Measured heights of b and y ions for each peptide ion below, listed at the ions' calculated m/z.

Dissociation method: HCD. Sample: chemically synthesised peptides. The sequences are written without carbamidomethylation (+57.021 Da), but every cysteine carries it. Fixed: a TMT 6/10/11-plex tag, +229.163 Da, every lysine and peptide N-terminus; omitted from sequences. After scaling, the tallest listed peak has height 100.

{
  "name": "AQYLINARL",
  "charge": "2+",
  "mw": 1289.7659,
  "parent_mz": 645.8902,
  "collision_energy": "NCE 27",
  "mz": [132.102, 288.203, 301.207, 359.240, 429.266, 473.283, 580.343, 592.329, 699.451, 705.413, 818.497, 862.515, 932.540, 990.573, 1003.577],
  "RelativeIntensity": [4, 5, 43, 31, 30, 4, 100, 20, 14, 37, 30, 17, 10, 15, 8],
  "annotation": ["y1", "y2", "b1", "y3", "b2", "y4", "b8^2", "b3", "y6", "b4", "b5", "y7", "b6", "y8", "b7"]
}

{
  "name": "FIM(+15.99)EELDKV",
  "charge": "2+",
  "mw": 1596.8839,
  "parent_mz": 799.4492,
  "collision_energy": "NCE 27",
  "mz": [377.239, 475.344, 490.323, 590.371, 703.455, 740.910, 766.401, 832.498, 895.443, 961.540, 1008.527, 1108.576, 1123.554, 1221.660],
  "RelativeIntensity": [24, 100, 19, 8, 11, 46, 6, 11, 8, 8, 6, 10, 40, 10],
  "annotation": ["b1", "y2", "b2", "y3", "y4", "b8^2", "b4", "y5", "b5", "y6", "b6", "y7", "b7", "y8"]
}

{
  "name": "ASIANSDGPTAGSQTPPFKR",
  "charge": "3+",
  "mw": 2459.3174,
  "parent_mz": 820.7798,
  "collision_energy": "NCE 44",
  "mz": [175.119, 301.207, 388.239, 388.753, 437.279, 487.803, 501.323, 532.377, 572.361, 679.445, 686.403, 773.435, 776.498, 786.938, 873.551, 888.462, 945.484, 974.598, 1143.584, 1189.689, 1246.711, 1317.748, 1418.795, 1572.870],
  "RelativeIntensity": [33, 58, 100, 3, 14, 3, 71, 6, 64, 2, 42, 13, 13, 2, 42, 50, 35, 9, 4, 4, 9, 4, 5, 4],
  "annotation": ["y1", "b1", "b2", "y4^2", "y5^2", "y6^2", "b3", "y2", "b4", "y3", "b5", "b6", "y4", "y13^2", "y5", "b7", "b8", "y6", "b10", "y8", "y9", "y10", "y11", "y13"]
}

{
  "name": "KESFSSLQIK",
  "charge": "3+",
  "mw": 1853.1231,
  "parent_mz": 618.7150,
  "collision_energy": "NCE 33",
  "mz": [294.218, 309.213, 358.739, 376.276, 402.255, 475.789, 489.360, 519.305, 562.821, 587.428, 617.418, 683.393, 716.471, 730.502, 739.935, 817.534, 904.567, 950.571, 1037.603, 1051.635, 1124.635, 1138.667, 1365.778],
  "RelativeIntensity": [7, 6, 28, 78, 22, 32, 69, 43, 83, 3, 71, 100, 2, 19, 24, 18, 16, 3, 4, 4, 4, 5, 5],
  "annotation": ["b1^2", "y3^2", "b2^2", "y1", "b3^2", "b4^2", "y2", "b5^2", "b6^2", "b1", "y3", "b8^2", "b2", "y4", "b9^2", "y5", "y6", "b4", "b5", "y7", "b6", "y8", "b8"]
}

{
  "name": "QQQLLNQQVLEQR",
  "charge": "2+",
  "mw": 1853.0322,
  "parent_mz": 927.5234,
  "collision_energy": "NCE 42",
  "mz": [175.119, 303.178, 358.229, 432.220, 486.287, 545.304, 614.346, 644.373, 727.430, 772.431, 840.514, 900.490, 954.557, 1014.533, 1082.616, 1127.617, 1210.674, 1240.701, 1309.743, 1368.759, 1496.818],
  "RelativeIntensity": [59, 78, 91, 11, 63, 16, 100, 10, 67, 7, 33, 7, 20, 12, 11, 11, 4, 7, 1, 5, 5],
  "annotation": ["y1", "y2", "b1", "y3", "b2", "y4", "b3", "y5", "b4", "y6", "b5", "y7", "b6", "y8", "b7", "y9", "b8", "y10", "b9", "y11", "y12"]
}

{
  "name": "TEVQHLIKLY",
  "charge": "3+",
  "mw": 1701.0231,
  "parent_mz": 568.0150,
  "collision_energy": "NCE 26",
  "mz": [295.165, 412.727, 439.799, 460.260, 469.269, 508.329, 525.811, 559.329, 572.358, 621.892, 652.423, 687.387, 704.440, 765.507, 824.446, 878.591, 1015.650],
  "RelativeIntensity": [2, 100, 2, 7, 81, 27, 28, 14, 1, 3, 53, 62, 2, 82, 11, 37, 5],
  "annotation": ["y2", "b5^2", "y5^2", "b2", "b6^2", "y6^2", "b7^2", "b3", "y7^2", "y8^2", "y3", "b4", "b8^2", "y4", "b5", "y5", "y6"]
}

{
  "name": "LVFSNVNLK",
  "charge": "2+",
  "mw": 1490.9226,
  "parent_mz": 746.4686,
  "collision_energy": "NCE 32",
  "mz": [343.254, 376.276, 442.323, 489.360, 589.391, 603.403, 676.423, 702.471, 790.466, 816.514, 889.534, 903.546, 1003.577, 1050.615, 1116.661, 1149.683],
  "RelativeIntensity": [100, 52, 83, 24, 37, 46, 20, 19, 31, 22, 27, 46, 27, 74, 19, 60],
  "annotation": ["b1", "y1", "b2", "y2", "b3", "y3", "b4", "y4", "b5", "y5", "b6", "y6", "b7", "y7", "b8", "y8"]
}